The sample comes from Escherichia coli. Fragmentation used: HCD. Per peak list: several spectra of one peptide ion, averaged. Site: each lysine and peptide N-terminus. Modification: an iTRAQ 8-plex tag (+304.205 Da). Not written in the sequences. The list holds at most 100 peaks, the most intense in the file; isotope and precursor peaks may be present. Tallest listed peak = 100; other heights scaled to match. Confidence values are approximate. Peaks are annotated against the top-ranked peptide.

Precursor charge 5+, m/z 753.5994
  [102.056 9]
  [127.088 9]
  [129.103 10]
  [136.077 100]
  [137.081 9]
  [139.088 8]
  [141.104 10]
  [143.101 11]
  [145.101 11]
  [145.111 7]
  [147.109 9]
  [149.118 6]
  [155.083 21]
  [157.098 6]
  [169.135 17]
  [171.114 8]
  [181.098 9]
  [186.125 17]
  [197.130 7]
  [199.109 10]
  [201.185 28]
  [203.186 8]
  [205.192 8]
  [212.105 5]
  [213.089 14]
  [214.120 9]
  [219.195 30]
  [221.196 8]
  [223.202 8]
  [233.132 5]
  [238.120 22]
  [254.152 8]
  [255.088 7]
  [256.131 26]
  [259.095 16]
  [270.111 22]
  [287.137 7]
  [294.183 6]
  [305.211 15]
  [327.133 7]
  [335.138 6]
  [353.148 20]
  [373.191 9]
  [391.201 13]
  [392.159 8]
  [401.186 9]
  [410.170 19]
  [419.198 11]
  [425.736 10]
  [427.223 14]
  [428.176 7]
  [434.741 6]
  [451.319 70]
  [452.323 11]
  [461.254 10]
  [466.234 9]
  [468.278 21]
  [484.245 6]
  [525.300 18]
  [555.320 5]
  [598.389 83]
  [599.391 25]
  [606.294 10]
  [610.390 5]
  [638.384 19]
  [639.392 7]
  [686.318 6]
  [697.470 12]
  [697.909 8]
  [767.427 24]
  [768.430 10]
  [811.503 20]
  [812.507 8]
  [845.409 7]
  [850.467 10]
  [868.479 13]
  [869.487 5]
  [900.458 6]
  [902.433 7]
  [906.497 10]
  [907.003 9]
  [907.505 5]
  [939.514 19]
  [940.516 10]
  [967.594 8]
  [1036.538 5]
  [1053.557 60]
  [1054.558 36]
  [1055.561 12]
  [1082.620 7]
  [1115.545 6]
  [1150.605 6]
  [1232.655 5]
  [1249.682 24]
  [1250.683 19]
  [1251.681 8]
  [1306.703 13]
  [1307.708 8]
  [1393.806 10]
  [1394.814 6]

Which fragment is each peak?
451.319 [y1], 598.389 [y2], 811.503 [y4], 967.594 [y6], 1082.620 [y7], 1393.806 [y10], 906.497 [y14++], 468.278 [b1], 525.300 [b2], 638.384 [b3], 767.427 [b4], 868.479 [b5], 939.514 [b6], 1053.557 [b7], 1150.605 [b8], 1249.682 [b9], 1306.703 [b10], 850.467 [b5-H2O], 1036.538 [b7-NH3], 1232.655 [b9-NH3], 610.390 [a3], 127.088 [internal GP-CO], 129.103 [internal VG-CO], 155.083 [internal GP], 157.098 [internal VG], 169.135 [internal PV-CO], 171.114 [internal GL], 181.098 [internal PT-H2O], 186.125 [internal VN-CO], 197.130 [internal PV], 199.109 [internal PT], 212.105 [internal NP], 213.089 [internal PD], 214.120 [internal VN], 238.120 [internal PGT-H2O], 254.152 [internal PVG], 256.131 [internal PGT], 270.111 [internal GPD], 287.137 [internal TAN], 327.133 [internal GPDG], 419.198 [internal PGTY], 427.223 [internal PTLD], 466.234 [internal PVGPD], 484.245 [internal PTLDG], 102.056 [E immonium], 136.077 [Y immonium], 305.211 [cleaved tag], 137.081 [Y immonium isotope], 452.323 [y1 isotope], 599.391 [y2 isotope], 639.392 [b3 isotope], 768.430 [b4 isotope], 812.507 [y4 isotope], 869.487 [b5 isotope], 907.003 [y14++ isotope], 907.505 [y14++ 2nd isotope], 940.516 [b6 isotope], 1054.558 [b7 isotope], 1055.561 [b7 2nd isotope], 1250.683 [b9 isotope], 1251.681 [b9 2nd isotope], 1307.708 [b10 isotope], 1394.814 [y10 isotope]

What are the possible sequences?
YGLETANPVGPDGTYLPGTYPTLDGVNVFK
Assignment confidence: 0.99

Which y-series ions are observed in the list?
y1, y2, y4, y6, y7, y10 and y14.

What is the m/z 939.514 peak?
Assignment for m/z 939.514: b6, i.e. the first 6 residues (YGLETA), charge 1+.

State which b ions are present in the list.
b1, b2, b3, b4, b5, b6, b7, b8, b9 and b10.

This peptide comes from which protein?
Isoleucine--tRNA ligase (ileS, P00956), residues 349 to 378.